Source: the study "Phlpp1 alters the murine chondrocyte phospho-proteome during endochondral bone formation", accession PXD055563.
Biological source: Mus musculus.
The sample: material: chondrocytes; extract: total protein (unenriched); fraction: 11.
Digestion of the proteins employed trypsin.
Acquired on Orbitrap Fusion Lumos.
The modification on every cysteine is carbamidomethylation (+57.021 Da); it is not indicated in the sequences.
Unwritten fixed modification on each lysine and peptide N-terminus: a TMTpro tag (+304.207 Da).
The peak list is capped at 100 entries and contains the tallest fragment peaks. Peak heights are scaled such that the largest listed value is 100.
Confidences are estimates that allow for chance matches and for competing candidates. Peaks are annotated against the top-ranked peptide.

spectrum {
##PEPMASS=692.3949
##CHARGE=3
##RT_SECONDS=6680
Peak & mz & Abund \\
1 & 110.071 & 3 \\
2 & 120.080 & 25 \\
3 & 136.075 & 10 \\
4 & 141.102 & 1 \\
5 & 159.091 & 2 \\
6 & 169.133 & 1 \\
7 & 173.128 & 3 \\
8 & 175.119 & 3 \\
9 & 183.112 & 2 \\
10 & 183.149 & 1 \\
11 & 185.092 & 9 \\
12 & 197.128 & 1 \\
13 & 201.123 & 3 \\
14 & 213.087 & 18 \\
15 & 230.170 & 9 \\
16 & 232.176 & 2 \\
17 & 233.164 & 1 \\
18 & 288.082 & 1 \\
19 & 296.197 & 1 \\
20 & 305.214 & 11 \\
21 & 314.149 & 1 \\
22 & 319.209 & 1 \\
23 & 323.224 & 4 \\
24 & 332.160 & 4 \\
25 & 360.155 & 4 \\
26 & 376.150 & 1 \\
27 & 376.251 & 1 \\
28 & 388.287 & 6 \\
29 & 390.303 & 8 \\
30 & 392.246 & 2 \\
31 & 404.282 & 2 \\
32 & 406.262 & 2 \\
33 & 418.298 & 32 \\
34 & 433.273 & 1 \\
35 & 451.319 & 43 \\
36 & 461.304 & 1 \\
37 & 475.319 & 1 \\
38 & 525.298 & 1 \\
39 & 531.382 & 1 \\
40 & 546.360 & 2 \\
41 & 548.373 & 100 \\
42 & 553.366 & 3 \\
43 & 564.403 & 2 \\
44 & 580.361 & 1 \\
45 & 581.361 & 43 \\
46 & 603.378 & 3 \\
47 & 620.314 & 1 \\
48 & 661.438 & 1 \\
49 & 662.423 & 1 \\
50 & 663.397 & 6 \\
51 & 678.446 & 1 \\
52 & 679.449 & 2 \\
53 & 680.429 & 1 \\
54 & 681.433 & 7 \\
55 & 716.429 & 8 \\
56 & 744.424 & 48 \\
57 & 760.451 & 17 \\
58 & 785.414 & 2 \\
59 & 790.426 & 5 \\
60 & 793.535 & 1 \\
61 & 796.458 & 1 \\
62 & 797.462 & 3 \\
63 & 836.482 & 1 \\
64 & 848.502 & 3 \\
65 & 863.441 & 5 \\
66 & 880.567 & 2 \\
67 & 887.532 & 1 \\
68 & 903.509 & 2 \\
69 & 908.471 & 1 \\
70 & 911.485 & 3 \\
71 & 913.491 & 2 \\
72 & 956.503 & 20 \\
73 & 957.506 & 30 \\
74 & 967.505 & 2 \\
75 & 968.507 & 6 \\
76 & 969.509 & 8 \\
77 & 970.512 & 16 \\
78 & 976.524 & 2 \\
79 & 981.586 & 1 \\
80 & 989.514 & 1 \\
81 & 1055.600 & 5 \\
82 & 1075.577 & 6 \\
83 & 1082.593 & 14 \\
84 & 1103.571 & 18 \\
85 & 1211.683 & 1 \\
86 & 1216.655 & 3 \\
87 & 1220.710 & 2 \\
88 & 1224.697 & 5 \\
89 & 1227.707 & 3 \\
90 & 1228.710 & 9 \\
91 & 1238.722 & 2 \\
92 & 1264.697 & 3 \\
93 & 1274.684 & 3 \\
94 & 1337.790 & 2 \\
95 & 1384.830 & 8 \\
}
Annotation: 451.319 [y1 +K] | 548.373 [y2 +P] | 663.397 [y3 +D] | 760.451 [y4 +P] | 418.298 [b1 +I] | 581.361 [b2 +Y] | 744.424 [b3 +Y] | 956.503 [b5 +PD] | 1103.571 [b6 +F] | 1216.655 [b7 +I] | 390.303 [a1] | 553.366 [a2] | 716.429 [a3] | 1075.577 [a6] | 169.133 [internal VP-28] | 185.092 [internal PD-28] | 197.128 [internal VP] | 213.087 [internal PD] | 360.155 [internal PDF] | 376.150 [internal YPD] | 120.080 [immonium F] | 136.075 [immonium Y] | 305.214 [tag ion]
Sequence: IYYPDFIVPDPK (near certain, 99%)
Modifications: only the fixed ones
Protein: DNA ligase 3 (Lig3, P97386)
Residues: 771-782
Protein's organism: Mus musculus
Measured neutral mass: 2074.163 Da